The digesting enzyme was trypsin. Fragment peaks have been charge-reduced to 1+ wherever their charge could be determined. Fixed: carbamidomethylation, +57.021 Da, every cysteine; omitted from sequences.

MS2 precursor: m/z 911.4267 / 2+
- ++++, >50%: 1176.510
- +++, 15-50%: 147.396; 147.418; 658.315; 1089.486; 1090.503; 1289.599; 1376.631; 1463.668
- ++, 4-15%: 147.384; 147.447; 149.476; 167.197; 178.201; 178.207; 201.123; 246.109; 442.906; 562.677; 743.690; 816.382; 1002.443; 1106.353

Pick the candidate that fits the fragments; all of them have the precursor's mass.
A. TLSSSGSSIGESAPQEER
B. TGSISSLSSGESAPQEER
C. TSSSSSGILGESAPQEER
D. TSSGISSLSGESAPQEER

Answer: B
Compare the matched b and y ions: 4 for A, 9 for B, 3 for C and 6 for D.

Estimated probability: 99%
Assigned peaks: 1176.51 y11, 1463.67 y14, 1089.49 y10, 658.32 y5, 1376.63 y13, 1289.60 y12, 1002.44 y9, 816.38 y7, 246.11 b3, 201.12 internal-SI